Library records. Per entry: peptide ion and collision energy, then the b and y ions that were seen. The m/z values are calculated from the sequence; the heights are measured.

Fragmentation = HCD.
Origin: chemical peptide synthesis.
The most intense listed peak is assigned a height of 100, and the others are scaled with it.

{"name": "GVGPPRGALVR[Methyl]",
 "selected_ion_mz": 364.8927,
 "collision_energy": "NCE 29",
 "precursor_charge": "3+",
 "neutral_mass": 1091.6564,
 "ms2": [[157.097,8,"b2"],[189.135,13,"y1"],[288.203,2,"y2"],[391.753,16,"y7²⁺"],[440.280,12,"y8²⁺"],[468.791,100,"y9²⁺"],[529.346,6,"y5"]]}

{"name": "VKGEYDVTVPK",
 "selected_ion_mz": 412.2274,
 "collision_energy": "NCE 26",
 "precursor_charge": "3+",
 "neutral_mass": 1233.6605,
 "ms2": [[147.113,8,"y1"],[222.644,3,"y4²⁺"],[228.171,6,"b2"],[244.166,100,"y2"],[272.179,5,"y5²⁺"],[289.153,1,"b5²⁺"],[343.234,20,"y3"],[346.666,19,"b6²⁺"],[414.235,6,"b4"],[444.282,62,"y4"],[543.350,16,"y5"],[568.303,6,"y10²⁺"],[577.298,5,"b5"],[658.377,8,"y6"],[692.325,67,"b6"],[791.393,8,"b7"],[892.441,4,"b8"]]}

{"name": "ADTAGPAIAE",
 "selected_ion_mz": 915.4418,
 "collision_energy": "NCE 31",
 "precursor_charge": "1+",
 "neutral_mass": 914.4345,
 "ms2": [[219.098,4,"y2"],[288.119,15,"b3"],[332.182,17,"y3"],[359.156,9,"b4"],[416.178,24,"b5"],[500.271,68,"y5"],[513.230,23,"b6"],[557.293,27,"y6"],[584.267,100,"b7"],[697.352,45,"b8"],[768.389,12,"b9"]]}

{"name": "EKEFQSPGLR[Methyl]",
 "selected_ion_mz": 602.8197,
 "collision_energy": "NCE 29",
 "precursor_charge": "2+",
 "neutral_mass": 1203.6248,
 "ms2": [[189.135,24,"y1"],[258.145,16,"b2"],[359.240,4,"y3"],[387.187,39,"b3"],[456.293,62,"y4"],[534.256,7,"b4"],[538.298,34,"y9²⁺"],[543.325,91,"y5"],[662.314,6,"b5"],[671.383,49,"y6"],[749.346,6,"b6"],[818.452,89,"y7"],[947.495,100,"y8"],[1016.505,2,"b9"]]}

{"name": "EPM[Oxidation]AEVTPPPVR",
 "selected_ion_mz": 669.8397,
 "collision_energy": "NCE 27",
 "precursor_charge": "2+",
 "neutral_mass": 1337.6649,
 "ms2": [[175.119,3,"y1"],[371.240,5,"y3"],[445.175,1,"b4"],[468.293,9,"y4"],[556.792,2,"y10²⁺"],[565.346,100,"y5"],[574.218,3,"b5"],[605.318,8,"y11²⁺"],[666.393,65,"y6"],[673.286,2,"b6"],[765.462,48,"y7"],[774.334,2,"b7"],[894.504,21,"y8"],[965.541,13,"y9"],[1112.577,3,"y10"]]}

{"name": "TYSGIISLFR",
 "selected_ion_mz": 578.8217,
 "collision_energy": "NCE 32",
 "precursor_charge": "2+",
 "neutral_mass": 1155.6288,
 "ms2": [[175.119,4,"y1"],[265.118,20,"b2"],[322.187,3,"y2"],[352.150,4,"b3"],[409.172,2,"b4"],[435.271,3,"y3"],[522.303,19,"y4"],[635.388,33,"y5"],[748.472,5,"y6"],[805.493,23,"y7"],[892.525,100,"y8"],[1055.588,2,"y9"]]}

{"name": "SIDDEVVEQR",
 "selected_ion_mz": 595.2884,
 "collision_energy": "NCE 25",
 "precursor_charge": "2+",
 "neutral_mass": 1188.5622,
 "ms2": [[175.119,4,"y1"],[201.123,39,"b2"],[303.178,10,"y2"],[316.150,11,"b3"],[431.177,7,"b4"],[432.220,25,"y3"],[495.230,2,"y8²⁺"],[531.289,40,"y4"],[551.772,2,"y9²⁺"],[560.220,8,"b5"],[630.357,27,"y5"],[659.288,6,"b6"],[758.357,2,"b7"],[759.400,13,"y6"],[874.427,19,"y7"],[989.453,100,"y8"]]}

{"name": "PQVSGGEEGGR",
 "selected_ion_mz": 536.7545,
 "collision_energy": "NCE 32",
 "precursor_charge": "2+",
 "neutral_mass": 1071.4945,
 "ms2": [[175.119,4,"y1"],[226.119,91,"b2"],[289.162,7,"y3"],[325.187,20,"b3"],[374.665,2,"y8²⁺"],[412.219,4,"b4"],[418.204,7,"y4"],[547.247,1,"y5"],[604.269,6,"y6"],[661.290,23,"y7"],[748.322,82,"y8"],[847.390,100,"y9"],[975.449,16,"y10"]]}

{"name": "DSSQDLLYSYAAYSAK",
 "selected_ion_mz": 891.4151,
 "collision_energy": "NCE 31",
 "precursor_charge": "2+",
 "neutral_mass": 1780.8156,
 "ms2": [[147.113,25,"y1"],[203.066,19,"b2"],[218.150,16,"y2"],[305.182,32,"y3"],[418.157,13,"b4"],[468.245,36,"y4"],[533.184,17,"b5"],[539.282,30,"y5"],[610.320,18,"y6"],[646.268,12,"b6"],[773.383,21,"y7"],[860.415,61,"y8"],[1023.478,100,"y9"],[1136.562,63,"y10"],[1249.646,17,"y11"],[1364.673,12,"y12"]]}

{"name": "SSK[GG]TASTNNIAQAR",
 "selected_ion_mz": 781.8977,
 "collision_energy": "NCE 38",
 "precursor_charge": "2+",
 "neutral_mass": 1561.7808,
 "ms2": [[175.119,25,"y1"],[246.156,12,"y2"],[374.215,13,"y3"],[417.209,10,"b3"],[445.252,37,"y4"],[518.257,4,"b4"],[558.336,7,"y5"],[672.379,13,"y6"],[786.422,17,"y7"],[887.469,31,"y8"],[974.501,83,"y9"],[1045.538,95,"y10"],[1146.586,100,"y11"]]}